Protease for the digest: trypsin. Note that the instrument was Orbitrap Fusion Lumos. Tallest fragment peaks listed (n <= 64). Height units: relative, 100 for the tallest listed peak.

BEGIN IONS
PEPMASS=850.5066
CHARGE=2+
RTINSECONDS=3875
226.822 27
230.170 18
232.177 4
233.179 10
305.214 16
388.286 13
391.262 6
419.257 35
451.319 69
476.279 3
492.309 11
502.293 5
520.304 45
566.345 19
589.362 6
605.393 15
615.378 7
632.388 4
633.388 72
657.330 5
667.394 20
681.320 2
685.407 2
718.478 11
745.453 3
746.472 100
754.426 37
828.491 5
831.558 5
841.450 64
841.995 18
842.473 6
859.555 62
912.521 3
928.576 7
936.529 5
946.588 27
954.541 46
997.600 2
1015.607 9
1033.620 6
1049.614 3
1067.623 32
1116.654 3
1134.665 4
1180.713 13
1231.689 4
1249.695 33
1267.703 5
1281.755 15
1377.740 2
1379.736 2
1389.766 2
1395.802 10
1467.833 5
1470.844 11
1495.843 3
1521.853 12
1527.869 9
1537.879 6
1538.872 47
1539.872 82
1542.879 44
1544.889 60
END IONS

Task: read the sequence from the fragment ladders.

The neutral mass calculated from the precursor m/z 850.5066 and charge 2+ is 1698.999 Da.

Start at 19.018 (water plus a proton) and follow the y series from the C-terminus:
y1 451.319: +432.301 = K(+304.21)
y2 566.345: +115.026 = D
y3 667.394: +101.049 = T
y4 754.426: +87.032 = S
y5 841.450: +87.024 = S
y6 954.541: +113.091 = L/I
y7 1067.623: +113.082 = L/I
y8 1180.713: +113.090 = L/I
y9 1281.755: +101.042 = T
Spacing between the final y ion and MH+: 418.25 = N with the terminal +304.21

b ladder, starting at 1.007 for a proton, read from the N-terminus:
b1 419.257: +418.250 = N with the terminal +304.21
b2 520.304: +101.047 = T
b3 633.388: +113.084 = L/I
b4 746.472: +113.084 = L/I
b5 859.555: +113.083 = L/I
b6 946.588: +87.033 = S
b7 1033.620: +87.032 = S
b8 1134.665: +101.045 = T
b9 1249.695: +115.030 = D
From the end of the b ladder to the whole peptide (MH+, less water): 432.30 = K(+304.21)

The matched peptide is (tmtpro)-NTLLLSSTDK(tmtpro), calculated mass 1699.001 Da. The ladders do not distinguish L from I.

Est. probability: 99%
Interpreted peaks:
whole tag	305.214
a1	391.262
b1	419.257
y1	451.319
a2	492.309
b2-H2O	502.293
b2	520.304
y2	566.345
a3	605.393
b3-H2O	615.378
b3	633.388
y3	667.394
a4	718.478
b4	746.472
y4	754.426
a5	831.558
y5	841.450
parent-NH3^2	841.995
b5	859.555
b6-H2O	928.576
y6-H2O	936.529
b6	946.588
y6	954.541
b7-H2O	1015.607
b7	1033.620
y7-H2O	1049.614
y7	1067.623
b8-H2O	1116.654
b8	1134.665
y8	1180.713
b9-H2O	1231.689
b9	1249.695
y9	1281.755